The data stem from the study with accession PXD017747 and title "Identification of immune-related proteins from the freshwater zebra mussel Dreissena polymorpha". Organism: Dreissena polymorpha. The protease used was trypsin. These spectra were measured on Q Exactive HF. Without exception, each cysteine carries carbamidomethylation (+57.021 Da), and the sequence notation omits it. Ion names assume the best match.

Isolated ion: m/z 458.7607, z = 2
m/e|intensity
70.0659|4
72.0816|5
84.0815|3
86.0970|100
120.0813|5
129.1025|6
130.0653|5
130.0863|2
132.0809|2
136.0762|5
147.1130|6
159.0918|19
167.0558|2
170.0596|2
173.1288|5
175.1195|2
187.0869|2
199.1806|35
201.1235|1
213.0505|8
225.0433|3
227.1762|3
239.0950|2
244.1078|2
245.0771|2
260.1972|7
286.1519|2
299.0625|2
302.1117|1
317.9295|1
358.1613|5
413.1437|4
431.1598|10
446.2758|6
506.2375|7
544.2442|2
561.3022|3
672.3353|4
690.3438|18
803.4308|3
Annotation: 84.0815 immonium K-NH3, 86.0970 immonium L/I, 129.1025 y1-H2O, 130.0863 y1-NH3, 147.1130 y1, 159.0918 immonium W, 199.1806 a2, 227.1762 b2, 245.0771 internal ED, 260.1972 y2, 302.1117 internal DW, 358.1613 internal IED, 413.1437 internal EDW-H2O, 431.1598 internal EDW, 446.2758 y3, 544.2442 internal IEDW, 561.3022 y4, 672.3353 y5-H2O, 690.3438 y5, 803.4308 y6
Top candidate: LIEDWLK
Assignment confidence: 0.99
Mods: none | Precursor error: +0.3 ppm | Matched intensity: 78% | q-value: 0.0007 | Protein match: Glycerol-3-phosphate dehydrogenase [NAD(+)] (DPMN_078870, A0A9D3YR99) | Residues: 137-143 | Order not fixed by the main ion series: none